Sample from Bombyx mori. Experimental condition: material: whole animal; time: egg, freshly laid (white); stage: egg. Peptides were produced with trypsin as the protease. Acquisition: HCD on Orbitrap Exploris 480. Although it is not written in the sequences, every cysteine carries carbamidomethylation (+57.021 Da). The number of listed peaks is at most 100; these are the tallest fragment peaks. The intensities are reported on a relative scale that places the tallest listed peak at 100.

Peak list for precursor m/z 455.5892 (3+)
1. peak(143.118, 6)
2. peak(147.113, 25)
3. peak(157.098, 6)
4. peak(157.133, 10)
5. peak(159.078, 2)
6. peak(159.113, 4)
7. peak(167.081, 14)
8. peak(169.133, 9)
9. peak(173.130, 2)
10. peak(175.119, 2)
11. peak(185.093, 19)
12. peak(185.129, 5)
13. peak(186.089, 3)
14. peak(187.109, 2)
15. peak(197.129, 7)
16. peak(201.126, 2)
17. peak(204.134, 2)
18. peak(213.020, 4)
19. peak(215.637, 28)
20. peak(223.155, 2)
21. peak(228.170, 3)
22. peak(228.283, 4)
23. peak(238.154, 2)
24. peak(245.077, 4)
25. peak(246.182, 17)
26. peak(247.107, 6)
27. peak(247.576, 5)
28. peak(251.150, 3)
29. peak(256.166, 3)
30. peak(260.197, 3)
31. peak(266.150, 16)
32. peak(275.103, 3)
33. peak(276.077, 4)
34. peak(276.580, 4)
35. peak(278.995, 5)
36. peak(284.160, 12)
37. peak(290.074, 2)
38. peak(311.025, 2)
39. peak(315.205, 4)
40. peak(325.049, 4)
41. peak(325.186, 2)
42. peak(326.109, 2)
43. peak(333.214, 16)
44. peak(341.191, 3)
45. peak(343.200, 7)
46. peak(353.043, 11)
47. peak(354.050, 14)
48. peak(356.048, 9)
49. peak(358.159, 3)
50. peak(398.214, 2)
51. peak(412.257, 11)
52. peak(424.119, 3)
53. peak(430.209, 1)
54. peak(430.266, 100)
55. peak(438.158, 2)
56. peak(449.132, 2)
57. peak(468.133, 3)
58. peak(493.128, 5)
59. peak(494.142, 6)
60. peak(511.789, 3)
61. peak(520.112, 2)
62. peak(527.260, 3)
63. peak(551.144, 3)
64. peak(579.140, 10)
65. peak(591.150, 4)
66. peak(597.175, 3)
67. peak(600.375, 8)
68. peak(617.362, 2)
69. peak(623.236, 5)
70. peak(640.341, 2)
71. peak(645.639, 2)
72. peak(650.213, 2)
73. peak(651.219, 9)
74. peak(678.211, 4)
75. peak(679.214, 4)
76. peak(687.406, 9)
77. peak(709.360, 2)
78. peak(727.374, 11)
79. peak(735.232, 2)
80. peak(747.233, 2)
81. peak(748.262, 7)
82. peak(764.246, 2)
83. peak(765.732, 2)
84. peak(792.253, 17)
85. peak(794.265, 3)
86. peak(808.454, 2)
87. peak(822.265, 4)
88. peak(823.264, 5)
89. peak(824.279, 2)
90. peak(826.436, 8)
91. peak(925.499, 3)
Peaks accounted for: 147.113 [y1 +K], 204.134 [y2 +G], 341.191 [y3 +H], 398.214 [y4 +G], 527.260 [y5 +E], 640.341 [y6 +L], 727.374 [y7 +S], 826.436 [y8 +V], 925.499 [y9 +V], 511.789 [y10²⁺ +P], 185.129 [b2 +LA], 256.166 [b3 +A], 343.200 [b4 +S], 187.109 [y2-NH3], 709.360 [y7-H2O], 238.154 [b3-H2O], 325.186 [b4-H2O], 157.133 [a2], 228.170 [a3], 315.205 [a4]
Top hit: LAASPVVSLEGHGK - 0.99
Modified residues: none
Elemental formula: C60H101N17O19
Explained intensity: 17%
Backbone bonds with an ion: 12 of 13